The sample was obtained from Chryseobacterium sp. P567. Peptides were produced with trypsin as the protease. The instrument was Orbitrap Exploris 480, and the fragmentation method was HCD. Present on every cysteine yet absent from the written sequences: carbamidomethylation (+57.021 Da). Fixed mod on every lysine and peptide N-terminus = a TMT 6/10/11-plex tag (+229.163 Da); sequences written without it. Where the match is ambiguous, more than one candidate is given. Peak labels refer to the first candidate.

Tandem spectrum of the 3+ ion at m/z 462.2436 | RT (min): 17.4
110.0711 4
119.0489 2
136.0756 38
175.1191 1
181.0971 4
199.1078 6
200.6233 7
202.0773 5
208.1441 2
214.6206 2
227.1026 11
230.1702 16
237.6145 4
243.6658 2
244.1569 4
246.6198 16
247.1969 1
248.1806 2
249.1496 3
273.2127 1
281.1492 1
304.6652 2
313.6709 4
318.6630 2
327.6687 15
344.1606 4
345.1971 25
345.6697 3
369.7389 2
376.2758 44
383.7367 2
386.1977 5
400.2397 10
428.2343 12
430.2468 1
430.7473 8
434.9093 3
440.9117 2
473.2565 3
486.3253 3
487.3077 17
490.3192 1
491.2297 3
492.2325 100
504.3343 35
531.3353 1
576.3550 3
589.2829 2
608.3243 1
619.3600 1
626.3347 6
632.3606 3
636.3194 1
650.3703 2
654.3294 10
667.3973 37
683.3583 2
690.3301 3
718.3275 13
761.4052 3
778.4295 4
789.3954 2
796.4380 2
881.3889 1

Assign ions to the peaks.
136.0756 = imm Y | 199.1078 = internal PE-CO | 227.1026 = internal PE | 230.1702 = whole tag | 244.1569 = y2-NH3++ | 345.1971 = b1+ | 376.2758 = y1+ | 428.2343 = b2-CH4SO+ | 440.9117 = p-CH4SO+++ | 486.3253 = y2-H2O+ | 487.3077 = y2-NH3+ | 492.2325 = b2+ | 504.3343 = y2+ | 589.2829 = b3+ | 650.3703 = y3-NH3+ | 654.3294 = b4-CH4SO+ | 667.3973 = y3+ | 690.3301 = a4+ | 718.3275 = b4+ | 778.4295 = y4-H2O+ | 796.4380 = y4+ | 881.3889 = b5+

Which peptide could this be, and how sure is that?
DM[Oxidation]PEYQK
Probability: 0.99